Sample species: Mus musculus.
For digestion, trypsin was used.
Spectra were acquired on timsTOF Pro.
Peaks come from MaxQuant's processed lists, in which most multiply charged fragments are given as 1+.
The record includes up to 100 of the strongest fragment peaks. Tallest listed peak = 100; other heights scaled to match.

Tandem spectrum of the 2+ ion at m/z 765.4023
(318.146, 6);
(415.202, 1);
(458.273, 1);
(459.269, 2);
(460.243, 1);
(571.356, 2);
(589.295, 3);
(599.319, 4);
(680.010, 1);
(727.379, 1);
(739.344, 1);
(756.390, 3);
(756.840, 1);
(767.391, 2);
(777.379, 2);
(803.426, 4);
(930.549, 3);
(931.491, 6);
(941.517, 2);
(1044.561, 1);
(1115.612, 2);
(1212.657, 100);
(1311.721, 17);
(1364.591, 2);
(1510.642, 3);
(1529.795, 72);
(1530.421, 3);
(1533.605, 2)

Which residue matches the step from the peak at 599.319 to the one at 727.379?
A residue mass of 128.059, that of glutamine (Q), matches the observed gap of 128.060.

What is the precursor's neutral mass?
Take the m/z, subtract 1.00728, multiply what remains by 2, and you get 1528.790 Da.

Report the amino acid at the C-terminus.
That is arginine (R).

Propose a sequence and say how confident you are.
  SMVPALQK[+86.0368]ELDGR (highly likely)

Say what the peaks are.
b3 at 318.146; b4 at 415.202; y4 at 460.243; y5 at 589.295; b6 at 599.319; b7 at 727.379; p-H2O++ at 756.390; y6 at 803.426; y7 at 931.491; b8 at 941.517; y8 at 1044.561; y9 at 1115.612; y10 at 1212.657; y11 at 1311.721; p at 1529.795

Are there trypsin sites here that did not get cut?
No missed cleavages.

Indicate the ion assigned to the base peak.
That peak, m/z 1212.657, is y10: the last 10 residues (PALQKELDGR), charge 1+.

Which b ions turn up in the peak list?
b3, b4, b6, b7 and b8.